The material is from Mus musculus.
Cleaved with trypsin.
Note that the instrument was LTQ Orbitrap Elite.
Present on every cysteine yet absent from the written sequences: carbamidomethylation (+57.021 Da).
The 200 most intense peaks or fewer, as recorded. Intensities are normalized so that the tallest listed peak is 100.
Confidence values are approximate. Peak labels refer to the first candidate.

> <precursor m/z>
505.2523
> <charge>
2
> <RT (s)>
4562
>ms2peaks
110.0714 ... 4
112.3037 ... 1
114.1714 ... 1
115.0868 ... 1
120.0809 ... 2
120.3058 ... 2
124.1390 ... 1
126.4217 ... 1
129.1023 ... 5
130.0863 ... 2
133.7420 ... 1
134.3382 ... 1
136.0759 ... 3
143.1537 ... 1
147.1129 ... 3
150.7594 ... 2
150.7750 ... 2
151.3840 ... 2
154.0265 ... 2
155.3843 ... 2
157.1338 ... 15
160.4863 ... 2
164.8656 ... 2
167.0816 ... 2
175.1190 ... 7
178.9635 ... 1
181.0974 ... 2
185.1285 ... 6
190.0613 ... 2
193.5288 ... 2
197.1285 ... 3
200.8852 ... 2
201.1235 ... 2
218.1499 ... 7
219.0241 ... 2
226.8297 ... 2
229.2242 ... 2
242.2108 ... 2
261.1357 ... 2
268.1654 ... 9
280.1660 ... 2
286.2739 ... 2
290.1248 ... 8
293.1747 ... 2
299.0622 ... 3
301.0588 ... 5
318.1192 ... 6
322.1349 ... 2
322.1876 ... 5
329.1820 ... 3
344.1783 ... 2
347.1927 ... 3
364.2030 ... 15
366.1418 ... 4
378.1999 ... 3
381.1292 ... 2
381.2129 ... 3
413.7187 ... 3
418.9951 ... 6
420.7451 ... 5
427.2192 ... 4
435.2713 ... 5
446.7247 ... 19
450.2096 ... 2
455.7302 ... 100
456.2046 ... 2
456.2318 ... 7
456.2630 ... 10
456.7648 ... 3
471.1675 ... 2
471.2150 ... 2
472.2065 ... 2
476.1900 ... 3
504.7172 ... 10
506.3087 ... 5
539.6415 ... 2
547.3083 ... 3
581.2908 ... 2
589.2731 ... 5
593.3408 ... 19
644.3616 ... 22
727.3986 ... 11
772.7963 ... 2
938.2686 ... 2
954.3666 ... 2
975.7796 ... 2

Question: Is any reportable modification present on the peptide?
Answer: Yes. Modification list: phosphorylation on T3.

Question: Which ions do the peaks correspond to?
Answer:
m/z 644.3616: y6
m/z 157.1338: a2
m/z 364.2030: y7-H3PO4++
m/z 727.3986: y7-H3PO4
m/z 456.2630: precursor-H3PO4++
m/z 268.1654: b3-H3PO4
m/z 218.1499: y2
m/z 185.1285: b2
m/z 129.1023: y1-H2O
m/z 420.7451: y8-H3PO4++
m/z 366.1418: b3
m/z 427.2192: internal-PSIE
m/z 456.7648: precursor-H3PO4++ isotope
m/z 147.1129: y1
m/z 329.1820: y3-H2O
m/z 347.1927: y3
m/z 547.3083: y5
m/z 201.1235: y2-NH3
m/z 130.0863: y1-NH3

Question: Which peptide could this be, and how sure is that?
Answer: ALT[+79.9663]PSIEAK, near certain, 99%

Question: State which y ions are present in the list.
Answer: y1, y2, y3, y5 and y6.

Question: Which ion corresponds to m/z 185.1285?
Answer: m/z 185.1285 is labelled b2, which refers to the first 2 residues (AL), charge 1+.

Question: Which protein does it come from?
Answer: Ataxin-2 (Atxn2, O70305), residues 708 to 716.